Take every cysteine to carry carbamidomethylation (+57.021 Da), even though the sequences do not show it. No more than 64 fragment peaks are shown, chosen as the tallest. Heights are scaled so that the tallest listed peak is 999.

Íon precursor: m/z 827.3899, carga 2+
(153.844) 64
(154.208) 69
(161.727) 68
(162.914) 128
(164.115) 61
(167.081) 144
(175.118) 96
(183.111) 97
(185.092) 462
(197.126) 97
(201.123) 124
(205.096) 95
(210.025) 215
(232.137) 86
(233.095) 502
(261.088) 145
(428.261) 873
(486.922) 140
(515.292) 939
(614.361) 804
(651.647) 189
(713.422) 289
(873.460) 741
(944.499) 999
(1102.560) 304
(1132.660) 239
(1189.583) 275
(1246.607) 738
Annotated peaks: 175.118 y1 +R, 232.137 y2 +G, 428.261 y4 +PV, 515.292 y5 +S, 614.361 y6 +V, 713.422 y7 +V, 873.460 y8 +C, 944.499 y9 +A, 1102.560 y11 +GT, 1189.583 y12 +S, 1246.607 y13 +G, 261.088 b2 +EM, 233.095 a2, 167.081 internal SP-H2O, 185.092 internal SP, 197.126 internal PV, 205.096 internal FG
Likeliest peptide: EMFGSGTACVVSPVGR
Confidence: almost certain
Modifications: only the fixed ones
Elemental formula: C69H112N20O23S2
Precursor error: +0.1 ppm
Explained intensity: 84%
Bonds covered: 12 of 15
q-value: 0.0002
Residues whose order the peaks leave open: E1-M2, G6-T7, P13-V14

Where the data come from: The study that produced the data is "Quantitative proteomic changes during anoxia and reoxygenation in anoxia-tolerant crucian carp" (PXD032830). Recorded for this sample: organism: Carassius carassius. The digestion used trypsin. Instrument of acquisition: Q Exactive.